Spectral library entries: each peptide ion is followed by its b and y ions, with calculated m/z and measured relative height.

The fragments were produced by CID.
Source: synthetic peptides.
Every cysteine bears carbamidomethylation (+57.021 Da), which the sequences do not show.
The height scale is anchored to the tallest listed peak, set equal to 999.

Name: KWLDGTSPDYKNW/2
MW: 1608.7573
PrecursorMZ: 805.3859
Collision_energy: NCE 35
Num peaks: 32
315.182 40 b2
319.140 192 y2
351.184 4 b6 2+
428.266 96 b3
443.227 3 b8 2+
447.235 121 y3
455.209 7 y7 2+
500.740 5 b9 2+
534.243 6 y9 2+
543.293 846 b4
582.272 21 b10 2+
600.314 65 b5
610.298 550 y4
646.320 119 b11 2+
648.299 20 y11 2+
701.362 174 b6
703.341 516 b12 2+
725.325 43 y5
741.338 167 y12 2+
788.394 466 b7
822.378 332 y6
885.446 20 b8
909.410 211 y7
1000.473 888 b9
1010.458 45 y8
1067.479 999 y9
1163.537 484 b10
1182.506 239 y10
1291.632 519 b11
1295.590 187 y11
1405.675 9 b12
1481.670 147 y12

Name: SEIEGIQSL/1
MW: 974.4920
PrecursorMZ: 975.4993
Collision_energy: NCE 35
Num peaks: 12
330.166 75 b3
347.193 66 y3
459.209 42 b4
460.277 23 y4
516.230 177 b5
517.298 126 y5
629.314 999 b6
646.341 301 y6
757.373 625 b7
759.425 346 y7
844.405 900 b8
888.467 1 y8

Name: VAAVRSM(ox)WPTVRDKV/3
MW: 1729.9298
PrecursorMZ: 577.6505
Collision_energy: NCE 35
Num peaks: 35
171.113 26 b2
181.108 3 y3 2+
242.150 16 b3
246.181 20 y2
249.163 4 b5 2+
259.158 2 y4 2+
308.692 4 y5 2+
341.218 10 b4
359.216 17 y6 2+
361.208 6 y3
366.197 13 b7 2+
407.743 142 y7 2+
459.237 48 b8 2+
497.319 29 b5
500.782 33 y8 2+
507.763 22 b9 2+
517.309 29 y4
558.287 23 b10 2+
584.352 11 b6
616.378 27 y5
617.816 21 y10 2+
685.872 8 b12 2+
695.867 72 y11 2+
717.425 72 y6
731.387 108 b7
743.385 132 b13 2+
745.401 127 y12 2+
780.919 999 y13 2+
807.433 268 b14 2+
814.478 236 y7
816.438 685 y14 2+
917.466 77 b8
1000.557 14 y8
1014.519 1 b9
1234.625 2 y10

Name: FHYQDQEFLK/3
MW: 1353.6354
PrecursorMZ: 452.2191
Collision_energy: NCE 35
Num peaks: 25
143.071 16 b2 2+
147.113 342 y1
204.136 38 y3 2+
260.197 237 y2
285.135 193 b2
288.632 321 b4 2+
332.687 190 y5 2+
346.145 627 b5 2+
390.200 201 y6 2+
407.265 770 y3
410.175 846 b6 2+
448.198 49 b3
474.696 280 b7 2+
535.761 140 y8 2+
536.308 999 y4
548.230 377 b8 2+
576.257 290 b4
604.291 630 y9 2+
604.772 630 b9 2+
664.366 282 y5
691.283 231 b5
779.393 124 y6
819.342 41 b6
948.385 8 b7
1095.453 27 b8

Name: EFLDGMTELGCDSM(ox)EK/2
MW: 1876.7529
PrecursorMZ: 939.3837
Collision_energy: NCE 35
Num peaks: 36
276.155 6 y2
277.118 10 b2
390.202 10 b3
423.191 27 y3
478.197 1 y8 2+
505.229 37 b4
510.223 75 y4
542.718 1 y9 2+
562.251 15 b5
593.242 8 y10 2+
625.250 113 y5
658.762 10 y11 2+
687.273 21 y12 2+
693.291 92 b6
744.786 36 y13 2+
785.280 157 y6
794.339 56 b7
801.328 186 y14 2+
842.302 999 y7
874.862 21 y15 2+
923.382 155 b8
955.386 459 y8
1036.466 207 b9
1084.429 287 y9
1093.487 53 b10
1185.476 574 y10
1253.518 42 b11
1316.517 67 y11
1368.545 65 b12
1373.538 244 y12
1455.577 29 b13
1488.565 139 y13
1601.649 21 y14
1602.612 22 b14
1731.655 42 b15
1748.718 1 y15

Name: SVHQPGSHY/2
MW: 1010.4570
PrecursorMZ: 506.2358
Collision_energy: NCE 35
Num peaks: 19
182.081 17 y1
187.108 8 b2
232.100 1 y4 2+
319.140 38 y2
324.167 146 b3
344.656 3 y6 2+
413.186 999 y7 2+
415.699 236 b8 2+
452.225 297 b4
462.720 36 y8 2+
463.194 36 y4
549.278 4 b5
560.246 638 y5
606.299 10 b6
688.305 56 y6
693.331 22 b7
825.364 67 y7
830.390 18 b8
924.432 1 y8

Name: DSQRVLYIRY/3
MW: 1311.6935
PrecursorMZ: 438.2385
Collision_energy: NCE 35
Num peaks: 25
182.081 189 y1
203.066 40 b2
226.137 19 y3 2+
244.117 14 b4 2+
293.651 169 b5 2+
307.668 209 y4 2+
331.125 4 b3
338.182 59 y2
350.193 828 b6 2+
364.211 150 y5 2+
413.745 10 y6 2+
451.266 283 y3
487.226 44 b4
488.267 34 b8 2+
491.795 76 y7 2+
555.825 249 y8 2+
566.317 810 b9 2+
586.294 231 b5
599.341 12 y9 2+
614.330 999 y4
699.378 91 b6
727.414 115 y5
826.482 3 y6
862.442 11 b7
975.526 1 b8

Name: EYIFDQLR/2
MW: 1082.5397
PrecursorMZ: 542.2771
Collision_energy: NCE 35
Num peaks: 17
175.119 86 y1
266.148 10 y4 2+
288.203 176 y2
293.113 105 b2
339.682 20 y5 2+
396.224 339 y6 2+
406.197 91 b3
416.262 203 y3
477.756 8 y7 2+
531.289 601 y4
553.266 9 b4
668.293 16 b5
678.357 999 y5
791.441 226 y6
796.351 11 b6
909.435 22 b7
954.504 1 y7

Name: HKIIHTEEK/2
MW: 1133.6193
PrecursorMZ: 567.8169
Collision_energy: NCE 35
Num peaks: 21
253.626 138 y4 2+
266.161 41 b2
276.155 602 y2
315.198 39 b5 2+
322.156 377 y5 2+
379.245 82 b3
405.198 101 y3
430.243 98 b7 2+
435.240 898 y7 2+
492.329 227 b4
494.764 687 b8 2+
499.287 223 y8 2+
506.246 183 y4
629.388 76 b5
643.305 104 y5
730.436 410 b6
756.389 221 y6
859.478 999 b7
869.473 41 y7
988.521 506 b8
997.568 13 y8

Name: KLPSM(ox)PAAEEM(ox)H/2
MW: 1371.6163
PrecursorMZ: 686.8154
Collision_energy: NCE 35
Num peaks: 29
242.186 49 b2
303.112 51 y2
339.239 3 b3
352.139 2 y6 2+
371.202 2 b7 2+
400.666 2 y7 2+
426.271 10 b4
432.155 47 y3
471.242 2 b9 2+
474.184 44 y8 2+
517.700 6 y9 2+
561.197 69 y4
566.226 999 y10 2+
573.307 77 b5
609.281 20 b11 2+
622.768 588 y11 2+
632.234 90 y5
670.359 17 b6
703.272 14 y6
741.396 30 b7
800.324 428 y7
812.433 59 b8
941.476 77 b9
947.360 39 y8
1034.392 29 y9
1070.519 129 b10
1131.445 310 y10
1217.554 167 b11
1244.529 19 y11